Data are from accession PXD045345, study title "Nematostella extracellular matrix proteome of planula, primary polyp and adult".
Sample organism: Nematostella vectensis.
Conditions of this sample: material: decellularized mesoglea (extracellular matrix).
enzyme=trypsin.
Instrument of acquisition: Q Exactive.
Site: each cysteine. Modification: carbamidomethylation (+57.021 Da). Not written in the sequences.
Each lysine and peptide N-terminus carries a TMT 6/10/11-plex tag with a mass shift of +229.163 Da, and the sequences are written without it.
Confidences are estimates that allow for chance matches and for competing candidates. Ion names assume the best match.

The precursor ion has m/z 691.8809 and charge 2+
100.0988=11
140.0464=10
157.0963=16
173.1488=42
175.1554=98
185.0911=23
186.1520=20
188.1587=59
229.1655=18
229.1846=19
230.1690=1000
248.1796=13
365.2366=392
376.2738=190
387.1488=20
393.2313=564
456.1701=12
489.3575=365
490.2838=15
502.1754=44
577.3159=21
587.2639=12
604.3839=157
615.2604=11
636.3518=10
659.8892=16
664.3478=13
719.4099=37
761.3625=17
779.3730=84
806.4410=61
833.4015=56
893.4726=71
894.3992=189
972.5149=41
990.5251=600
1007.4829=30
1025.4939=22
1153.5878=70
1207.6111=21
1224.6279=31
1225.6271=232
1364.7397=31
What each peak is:
157.0963 → internal PS-CO
185.0911 → internal PS
230.1690 → intact tag
365.2366 → a1
376.2738 → y1
387.1488 → internal PSSD
393.2313 → b1
489.3575 → y2
490.2838 → b2
502.1754 → internal PSSDD
577.3159 → b3
604.3839 → y3
615.2604 → internal PSSDDL
636.3518 → a4
664.3478 → b4
719.4099 → y4
761.3625 → b5-H2O
779.3730 → b5
806.4410 → y5
893.4726 → y6
894.3992 → b6
972.5149 → y7-H2O
990.5251 → y7
1007.4829 → b7
Plausible peptides: {"YPSSDDLK": "confident"}
Modifications: only the fixed ones; Calculated monoisotopic mass: 1381.7495 Da; Mass error: -1.6 ppm; Intensity explained: 83%; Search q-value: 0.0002; Protein: Multiple inositol polyphosphate phosphatase 1 (NEMVEDRAFT_v1g225729, A8DVK0); Position in protein: 55-62; Organism: Nematostella vectensis; Observed mass: 1381.747 Da; Residues the ladder does not order: none